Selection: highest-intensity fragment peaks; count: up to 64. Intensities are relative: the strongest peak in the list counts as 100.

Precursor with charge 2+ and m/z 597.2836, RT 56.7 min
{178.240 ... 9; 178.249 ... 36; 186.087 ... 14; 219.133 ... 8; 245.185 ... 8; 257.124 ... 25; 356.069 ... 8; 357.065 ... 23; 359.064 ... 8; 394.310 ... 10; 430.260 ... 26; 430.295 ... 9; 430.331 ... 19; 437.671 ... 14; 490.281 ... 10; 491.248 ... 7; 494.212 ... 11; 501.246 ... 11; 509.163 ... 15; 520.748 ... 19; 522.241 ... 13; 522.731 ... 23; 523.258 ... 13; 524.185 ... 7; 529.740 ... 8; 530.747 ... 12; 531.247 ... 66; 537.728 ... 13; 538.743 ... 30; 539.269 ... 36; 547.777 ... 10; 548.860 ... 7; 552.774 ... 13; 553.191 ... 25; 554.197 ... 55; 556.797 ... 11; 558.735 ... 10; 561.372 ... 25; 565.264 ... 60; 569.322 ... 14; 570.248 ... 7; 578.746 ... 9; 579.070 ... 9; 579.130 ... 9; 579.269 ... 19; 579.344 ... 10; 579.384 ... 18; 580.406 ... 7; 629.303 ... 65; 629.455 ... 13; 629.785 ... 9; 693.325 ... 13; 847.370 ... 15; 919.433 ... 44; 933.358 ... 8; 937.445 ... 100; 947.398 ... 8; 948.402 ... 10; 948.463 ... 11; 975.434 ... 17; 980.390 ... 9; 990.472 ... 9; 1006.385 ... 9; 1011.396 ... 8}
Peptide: NAAPFQSMQTV [0.99]
Formula: C51H80N14O17S
Calculated mass: 1192.5547 Da
Intensity explained: 32%
Backbone bonds with an ion: 6 of 10
Source protein: Caprin-1 (CAPRIN1, Q14444)
Order not fixed by the main ion series: N1-A2, P4-F5, S7-M8, T10-V11
Fragment ions:
186.087 → b(2)
219.133 → y(2)
257.124 → b(3)
501.246 → b(5)
565.264 → y(5)
629.303 → b(6)
693.325 → y(6)
847.370 → b(8)
919.433 → y(8)-H2O
937.445 → y(8)
975.434 → b(9)
990.472 → y(9)-H2O

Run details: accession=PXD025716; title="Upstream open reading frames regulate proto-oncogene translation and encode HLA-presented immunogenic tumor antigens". The specimen is from Homo sapiens. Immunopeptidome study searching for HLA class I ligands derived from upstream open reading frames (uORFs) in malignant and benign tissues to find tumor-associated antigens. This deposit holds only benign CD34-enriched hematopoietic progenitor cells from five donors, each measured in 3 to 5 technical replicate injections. The sample: material: CD34-enriched hematopoietic progenitor cells from mobilized blood; clinical group: benign (no hematological malignancy); extract: HLA class I peptides (W6/32 immunoaffinity); method: nano-LC-MS/MS, Orbitrap Fusion Lumos, CID, positive. The peptides were analyzed without enzymatic digestion. Spectra were acquired by CID fragmentation.